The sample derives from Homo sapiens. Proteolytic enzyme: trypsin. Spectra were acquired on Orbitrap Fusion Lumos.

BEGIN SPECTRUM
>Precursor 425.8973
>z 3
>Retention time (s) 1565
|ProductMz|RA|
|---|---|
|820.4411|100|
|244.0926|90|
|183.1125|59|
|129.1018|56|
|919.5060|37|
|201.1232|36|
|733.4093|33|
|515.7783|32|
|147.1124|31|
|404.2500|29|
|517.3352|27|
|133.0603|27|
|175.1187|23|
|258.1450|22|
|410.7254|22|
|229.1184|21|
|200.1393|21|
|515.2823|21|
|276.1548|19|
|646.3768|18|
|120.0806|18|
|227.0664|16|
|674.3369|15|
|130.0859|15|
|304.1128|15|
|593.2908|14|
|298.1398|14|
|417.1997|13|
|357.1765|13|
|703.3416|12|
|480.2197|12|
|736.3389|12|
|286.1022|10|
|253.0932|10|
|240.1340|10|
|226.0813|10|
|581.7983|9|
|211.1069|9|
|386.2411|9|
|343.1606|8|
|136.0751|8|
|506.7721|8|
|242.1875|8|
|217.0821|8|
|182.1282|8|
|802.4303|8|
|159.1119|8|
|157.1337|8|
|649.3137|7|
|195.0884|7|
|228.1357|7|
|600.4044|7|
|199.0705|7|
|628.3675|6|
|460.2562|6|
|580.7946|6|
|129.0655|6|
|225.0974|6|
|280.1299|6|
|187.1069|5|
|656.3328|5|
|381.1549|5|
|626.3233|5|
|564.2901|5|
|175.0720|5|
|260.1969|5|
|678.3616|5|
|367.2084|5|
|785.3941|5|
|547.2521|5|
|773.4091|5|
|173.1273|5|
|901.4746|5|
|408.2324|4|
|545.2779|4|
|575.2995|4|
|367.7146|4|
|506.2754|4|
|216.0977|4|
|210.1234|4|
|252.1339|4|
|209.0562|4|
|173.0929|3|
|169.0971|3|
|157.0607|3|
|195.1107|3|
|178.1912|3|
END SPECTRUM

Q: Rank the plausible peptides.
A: LDQVSSEIKEK
Reliability: almost certain

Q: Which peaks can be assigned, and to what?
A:
m/z 129.1018: y1-18
m/z 130.0859: y1-17
m/z 147.1124: y1
m/z 157.0607: SS-18 internal
m/z 159.1119: VS-28 internal
m/z 169.0971: VS-18 internal
m/z 175.0720: SS internal
m/z 187.1069: VS internal
m/z 199.0705: SE-18 internal
m/z 200.1393: QV-28 internal
m/z 201.1232: a2
m/z 211.1069: b2-18
m/z 216.0977: DQ-28 internal
m/z 217.0821: SE internal
m/z 228.1357: QV internal
m/z 229.1184: b2
m/z 242.1875: IK internal
m/z 244.0926: DQ internal
m/z 258.1450: y2-18
m/z 276.1548: y2
m/z 286.1022: SSE-18 internal
m/z 304.1128: SSE internal
m/z 343.1606: DQV internal
m/z 357.1765: b3
m/z 367.2084: y6^2
m/z 386.2411: y3-18
m/z 404.2500: y3
m/z 410.7254: y7^2
m/z 417.1997: SSEI internal
m/z 460.2562: y8^2
m/z 515.2823: y9-18^2
m/z 515.7783: y9-17^2
m/z 517.3352: y4
m/z 581.7983: y10^2
m/z 628.3675: y5-18
m/z 646.3768: y5
m/z 733.4093: y6
m/z 802.4303: y7-18
m/z 820.4411: y7
m/z 919.5060: y8

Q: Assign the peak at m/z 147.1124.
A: The ion y1 accounts for m/z 147.1124: the last residue (K), charge 1+.